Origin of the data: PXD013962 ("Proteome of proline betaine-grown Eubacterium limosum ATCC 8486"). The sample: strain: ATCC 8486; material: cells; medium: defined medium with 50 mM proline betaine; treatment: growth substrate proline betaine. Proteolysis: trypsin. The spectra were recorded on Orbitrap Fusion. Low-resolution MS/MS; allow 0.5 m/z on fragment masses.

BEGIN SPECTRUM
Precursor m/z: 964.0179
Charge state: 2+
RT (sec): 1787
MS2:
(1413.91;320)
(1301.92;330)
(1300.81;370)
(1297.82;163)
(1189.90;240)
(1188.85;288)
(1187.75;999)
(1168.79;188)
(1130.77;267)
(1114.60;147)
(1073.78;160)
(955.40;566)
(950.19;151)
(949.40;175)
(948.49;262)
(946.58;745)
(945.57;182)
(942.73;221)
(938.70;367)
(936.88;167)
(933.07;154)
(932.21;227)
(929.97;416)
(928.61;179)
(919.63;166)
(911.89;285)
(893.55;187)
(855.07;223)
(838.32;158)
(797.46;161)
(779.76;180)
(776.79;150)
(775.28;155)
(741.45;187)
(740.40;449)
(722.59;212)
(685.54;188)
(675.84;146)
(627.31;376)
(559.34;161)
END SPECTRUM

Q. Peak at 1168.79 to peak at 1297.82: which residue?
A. With a residue mass of 129.04, glutamate (E) matches the gap of 129.03.

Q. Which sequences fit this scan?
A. SMTGHLLGGSGAVEAVITVK (near certain, 99%)

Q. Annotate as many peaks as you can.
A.
559.34  y5
627.31  b6
740.40  b7
741.45  b7 isotope
797.46  b8
855.07  y18^2
955.40  precursor-H2O^2
1073.78  y11
1130.77  y12
1168.79  b13
1187.75  y13
1188.85  y13 isotope
1297.82  b14
1300.81  y14
1301.92  y14 isotope
1413.91  y15

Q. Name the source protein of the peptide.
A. 3-oxoacyl-[acyl-carrier-protein] synthase 2 (fabF, A0ABT5UJR2), residues 334 to 353 (other genes whose proteins hold it: 1).